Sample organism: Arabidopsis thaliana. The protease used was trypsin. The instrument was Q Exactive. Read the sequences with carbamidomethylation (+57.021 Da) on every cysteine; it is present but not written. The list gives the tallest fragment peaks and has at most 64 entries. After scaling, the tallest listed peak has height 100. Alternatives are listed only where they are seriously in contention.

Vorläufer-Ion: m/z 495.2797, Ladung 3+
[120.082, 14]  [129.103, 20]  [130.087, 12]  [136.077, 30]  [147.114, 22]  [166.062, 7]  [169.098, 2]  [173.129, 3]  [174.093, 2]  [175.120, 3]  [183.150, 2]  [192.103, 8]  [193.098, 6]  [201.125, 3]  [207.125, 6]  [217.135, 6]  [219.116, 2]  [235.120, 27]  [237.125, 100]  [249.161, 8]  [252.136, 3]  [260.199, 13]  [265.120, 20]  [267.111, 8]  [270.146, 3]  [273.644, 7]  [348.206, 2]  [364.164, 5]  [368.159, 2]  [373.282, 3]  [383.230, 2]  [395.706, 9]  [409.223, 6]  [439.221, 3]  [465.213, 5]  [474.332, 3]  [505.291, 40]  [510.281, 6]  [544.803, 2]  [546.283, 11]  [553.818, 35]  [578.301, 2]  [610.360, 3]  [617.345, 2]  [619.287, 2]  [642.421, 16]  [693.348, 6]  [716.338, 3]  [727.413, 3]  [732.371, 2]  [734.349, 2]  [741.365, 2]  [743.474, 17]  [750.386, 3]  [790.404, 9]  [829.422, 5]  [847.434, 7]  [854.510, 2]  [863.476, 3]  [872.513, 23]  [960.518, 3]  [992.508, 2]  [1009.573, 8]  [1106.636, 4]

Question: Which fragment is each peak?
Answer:
147.11 → y1 +K
260.20 → y2 +L
373.28 → y3 +L
474.33 → y4 +T
642.42 → y6 +PA
743.47 → y7 +T
872.51 → y8 +E
1009.57 → y9 +H
505.29 → y9^2+
1106.64 → y10 +P
553.82 → y10^2+
610.36 → y11^2+ +L
265.12 → b2 +TY
741.37 → b6
129.10 → y1-H2O
130.09 → y1-NH3
854.51 → y8-H2O
237.13 → a2
169.10 → int PA
207.13 → int PH-CO
235.12 → int PH
252.14 → int TPA-H2O
267.11 → int HE
270.15 → int TPA
348.21 → int LPH
364.16 → int PHE
368.16 → int HET
383.23 → int PATL
465.21 → int PHET
136.08 → imm Y

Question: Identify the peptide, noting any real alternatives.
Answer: TYLPHETPATLLK (prob. 0.99)

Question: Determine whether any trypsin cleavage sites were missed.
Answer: Zero missed sites.

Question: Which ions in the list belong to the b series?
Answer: b2 and b6.

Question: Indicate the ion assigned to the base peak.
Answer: The ion a2 gives the peak at m/z 237.125; it corresponds to the first 2 residues (TY), charge 1+, minus CO.